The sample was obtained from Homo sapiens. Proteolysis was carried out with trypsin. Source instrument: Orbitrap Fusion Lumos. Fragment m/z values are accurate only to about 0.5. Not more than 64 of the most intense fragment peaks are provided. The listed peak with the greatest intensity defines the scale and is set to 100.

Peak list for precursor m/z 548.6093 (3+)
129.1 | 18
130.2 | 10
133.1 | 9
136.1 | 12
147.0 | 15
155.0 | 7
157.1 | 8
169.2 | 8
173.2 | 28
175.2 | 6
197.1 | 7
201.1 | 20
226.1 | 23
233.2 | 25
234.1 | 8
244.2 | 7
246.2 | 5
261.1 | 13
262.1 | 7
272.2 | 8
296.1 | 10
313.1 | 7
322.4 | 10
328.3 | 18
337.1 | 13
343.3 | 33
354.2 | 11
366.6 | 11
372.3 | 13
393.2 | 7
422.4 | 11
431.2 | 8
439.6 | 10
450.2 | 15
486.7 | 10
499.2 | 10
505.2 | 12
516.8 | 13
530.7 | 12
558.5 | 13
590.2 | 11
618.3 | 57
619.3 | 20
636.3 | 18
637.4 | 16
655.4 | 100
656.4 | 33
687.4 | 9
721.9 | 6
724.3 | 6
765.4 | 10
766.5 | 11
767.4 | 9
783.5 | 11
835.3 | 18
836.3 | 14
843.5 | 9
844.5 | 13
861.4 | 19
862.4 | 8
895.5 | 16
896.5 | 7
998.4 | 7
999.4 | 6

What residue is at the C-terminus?
Lysine, K.

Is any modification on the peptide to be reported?
Nope.

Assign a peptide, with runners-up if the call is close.
ENSHPAPQQPSQPVK (99%)

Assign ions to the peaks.
655.4 is y6, 618.3 is b6-H2O, 656.4 is y6 isotope, 343.3 is y3, 226.1 is b2-H2O, 861.4 is b8, 328.3 is y6 2+, 636.3 is b6, 129.1 is y1-H2O, 450.2 is b4-H2O, 147.0 is y1, 558.5 is y5, 766.5 is y7-NH3, 422.4 is b8-H2O 2+, 783.5 is y7, 765.4 is y7-H2O, 843.5 is b8-H2O, 862.4 is b8 isotope, 431.2 is b8 2+, 244.2 is b2, 313.1 is b3-H2O, 246.2 is y2

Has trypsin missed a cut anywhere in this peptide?
No site was missed.

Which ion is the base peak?
m/z 655.4 corresponds to y6, i.e. the last 6 residues (PSQPVK), charge 1+.

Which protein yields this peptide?
Treslin (TICRR, Q7Z2Z1), residues 889 to 903.